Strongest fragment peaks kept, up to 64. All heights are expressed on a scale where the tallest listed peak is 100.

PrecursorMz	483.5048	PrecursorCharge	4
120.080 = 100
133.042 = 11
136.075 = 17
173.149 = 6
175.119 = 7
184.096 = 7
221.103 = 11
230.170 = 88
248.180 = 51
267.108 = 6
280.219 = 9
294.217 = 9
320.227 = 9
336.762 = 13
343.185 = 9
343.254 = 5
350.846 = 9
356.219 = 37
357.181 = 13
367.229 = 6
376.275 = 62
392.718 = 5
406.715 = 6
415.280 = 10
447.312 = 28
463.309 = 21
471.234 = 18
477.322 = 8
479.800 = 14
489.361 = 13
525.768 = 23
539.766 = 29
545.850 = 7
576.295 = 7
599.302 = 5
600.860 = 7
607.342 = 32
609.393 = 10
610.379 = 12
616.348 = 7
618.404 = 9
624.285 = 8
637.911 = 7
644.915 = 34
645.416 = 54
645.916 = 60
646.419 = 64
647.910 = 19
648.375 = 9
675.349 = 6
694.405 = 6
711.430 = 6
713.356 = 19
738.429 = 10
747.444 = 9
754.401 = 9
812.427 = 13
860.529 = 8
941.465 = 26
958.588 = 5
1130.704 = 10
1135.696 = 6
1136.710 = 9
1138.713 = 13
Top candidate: [+229.1629]-QW[+31.9898]HVEHFVC[+57.0215]AK[+229.1629] (prob. 0.90)
Mods: a TMT 6/10/11-plex tag on the N-terminus, dioxidation on W2, carbamidomethylation on C9 and a TMT 6/10/11-plex tag on K11
Chemical formula: C82[13C]8H133N21[15N]2O22S
Intensity explained: 39%
Bonds covered: 8 of 10
Observed mass: 1929.990 Da
Order not fixed by the main ion series: Q1-W2, F7-V8
Assigned peaks:
120.080 = 100 imm(F)
133.042 = 11 imm(C(cam))
136.075 = 17 ?
173.149 = 6 ?
175.119 = 7 ?
184.096 = 7 ?
221.103 = 11 ?
230.170 = 88 intact tag
248.180 = 51 ?
267.108 = 6 ?
280.219 = 9 ?
294.217 = 9 ?
320.227 = 9 ?
336.762 = 13 ?
343.185 = 9 ?
343.254 = 5 ?
350.846 = 9 ?
356.219 = 37 ?
357.181 = 13 b(3)++
367.229 = 6 ?
376.275 = 62 y(1)
392.718 = 5 ?
406.715 = 6 b(4)++
415.280 = 10 ?
447.312 = 28 y(2)
463.309 = 21 ?
471.234 = 18 b(5)++
477.322 = 8 ?
479.800 = 14 ?
489.361 = 13 ?
525.768 = 23 ?
539.766 = 29 b(6)++
545.850 = 7 ?
576.295 = 7 b(2)
599.302 = 5 ?
600.860 = 7 ?
607.342 = 32 y(3)
609.393 = 10 ?
610.379 = 12 ?
616.348 = 7 ?
618.404 = 9 ?
624.285 = 8 ?
637.911 = 7 ?
644.915 = 34 ?
645.416 = 54 ?
645.916 = 60 ?
646.419 = 64 ?
647.910 = 19 ?
648.375 = 9 ?
675.349 = 6 ?
694.405 = 6 ?
711.430 = 6 ?
713.356 = 19 b(3)
738.429 = 10 ?
747.444 = 9 ?
754.401 = 9 ?
812.427 = 13 b(4)
860.529 = 8 ?
941.465 = 26 b(5)
958.588 = 5 ?
1130.704 = 10 ?
1135.696 = 6 ?
1136.710 = 9 ?
1138.713 = 13 ?

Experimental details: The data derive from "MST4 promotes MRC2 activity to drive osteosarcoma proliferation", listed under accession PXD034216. The sample was obtained from Homo sapiens. The proteins had been digested by trypsin. The spectra come from Orbitrap Fusion, and fragmentation was by HCD.